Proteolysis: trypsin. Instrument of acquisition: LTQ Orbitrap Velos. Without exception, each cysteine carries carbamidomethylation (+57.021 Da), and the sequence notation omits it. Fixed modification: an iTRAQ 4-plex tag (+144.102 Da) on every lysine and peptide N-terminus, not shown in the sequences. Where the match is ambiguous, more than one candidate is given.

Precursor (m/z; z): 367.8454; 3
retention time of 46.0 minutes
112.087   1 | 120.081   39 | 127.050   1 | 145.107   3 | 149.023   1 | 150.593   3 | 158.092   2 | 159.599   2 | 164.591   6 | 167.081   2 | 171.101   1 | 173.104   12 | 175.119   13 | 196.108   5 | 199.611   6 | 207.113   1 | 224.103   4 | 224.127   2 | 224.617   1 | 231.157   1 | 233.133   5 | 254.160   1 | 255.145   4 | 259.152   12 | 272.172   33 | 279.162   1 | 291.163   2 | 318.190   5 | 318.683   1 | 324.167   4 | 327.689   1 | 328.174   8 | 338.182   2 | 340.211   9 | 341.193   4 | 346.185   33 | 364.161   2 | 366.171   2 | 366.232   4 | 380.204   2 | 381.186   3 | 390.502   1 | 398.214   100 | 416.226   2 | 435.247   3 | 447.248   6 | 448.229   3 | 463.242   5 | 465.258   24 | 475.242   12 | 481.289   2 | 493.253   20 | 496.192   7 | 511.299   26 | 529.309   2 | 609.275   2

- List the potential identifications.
  1. NSFLGS(+79.97)PR - 0.99

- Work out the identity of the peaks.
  [(112.09, "imm(R-NH3)"), (120.08, "imm(F)"), (145.11, "cleaved tag"), (158.09, "y1-NH3"), (171.10, "y3-H3PO4 2+"), (175.12, "y1"), (199.61, "y4-H3PO4 2+"), (231.16, "a1"), (254.16, "y2-H2O"), (255.15, "y2-NH3"), (259.15, "b1"), (272.17, "y2"), (318.19, "a2"), (328.17, "b2-H2O"), (341.19, "y3-H3PO4"), (346.19, "b2"), (398.21, "y4-H3PO4"), (465.26, "a3"), (475.24, "b3-H2O"), (493.25, "b3"), (496.19, "y4"), (511.30, "y5-H3PO4"), (609.28, "y5")]

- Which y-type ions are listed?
  y1, y2, y4 and y5.

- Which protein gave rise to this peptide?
  Serine/threonine-protein kinase BRSK1 (BRSK1, Q8TDC3), residues 558 to 565 (not unique: other genes encoding it, 1).

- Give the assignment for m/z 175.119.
  The peak at m/z 175.119 is assigned to y1, which represents the last residue (R), charge 1+.

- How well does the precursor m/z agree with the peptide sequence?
  m/z (calc) = 367.8452; error = +0.6 ppm.